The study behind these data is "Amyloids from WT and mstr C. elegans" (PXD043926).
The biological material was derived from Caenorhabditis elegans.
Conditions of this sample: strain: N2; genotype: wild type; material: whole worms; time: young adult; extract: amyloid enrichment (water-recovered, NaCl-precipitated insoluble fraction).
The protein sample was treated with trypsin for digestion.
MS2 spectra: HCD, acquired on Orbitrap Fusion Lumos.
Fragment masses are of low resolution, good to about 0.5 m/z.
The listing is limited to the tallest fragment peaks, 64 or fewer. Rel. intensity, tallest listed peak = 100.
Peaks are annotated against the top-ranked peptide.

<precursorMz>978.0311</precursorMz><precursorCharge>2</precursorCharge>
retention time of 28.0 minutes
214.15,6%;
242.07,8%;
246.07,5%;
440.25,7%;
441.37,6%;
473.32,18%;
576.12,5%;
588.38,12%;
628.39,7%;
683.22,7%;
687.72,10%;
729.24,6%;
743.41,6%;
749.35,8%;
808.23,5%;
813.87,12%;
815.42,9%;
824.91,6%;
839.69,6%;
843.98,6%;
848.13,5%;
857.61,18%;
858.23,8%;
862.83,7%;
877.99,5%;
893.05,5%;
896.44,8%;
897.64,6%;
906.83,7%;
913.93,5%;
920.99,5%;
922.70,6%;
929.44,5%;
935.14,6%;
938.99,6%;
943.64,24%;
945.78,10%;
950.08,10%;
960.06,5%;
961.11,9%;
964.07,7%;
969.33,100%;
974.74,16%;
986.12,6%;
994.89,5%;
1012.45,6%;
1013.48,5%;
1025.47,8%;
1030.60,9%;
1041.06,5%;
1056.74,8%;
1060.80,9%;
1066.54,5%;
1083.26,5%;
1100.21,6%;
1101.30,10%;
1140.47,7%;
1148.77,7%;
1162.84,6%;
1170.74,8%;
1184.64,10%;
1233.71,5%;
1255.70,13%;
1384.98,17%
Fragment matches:
473.32,y5+
588.38,y6+ +D
687.72,y7+ +V
815.42,y8+ +K
943.64,y9+ +Q
1056.74,y10+ +I
1184.64,y11+ +Q
1255.70,y12+ +A
628.39,y12++
1384.98,y13+ +E
749.35,y14++ +L
813.87,y15++ +E
857.61,y16++ +S
242.07,b2+ +QL
1012.45,b9+
1140.47,b10+ +Q
440.25,b4-H2O+
214.15,a2+
743.41,a7+
969.33,precursor-H2O++
Match: QLSELEAQIQKVDAGAVR
Certainty: 0.99
Formula: C83H143N25O29 | Precursor mass error: -0.4 ppm | Backbone bonds with an ion: 12 of 17 | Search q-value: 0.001 | Organism: Caenorhabditis elegans | Neutral mass: 1954.048 Da | Order taken from the database: Q1-L2, A14-R18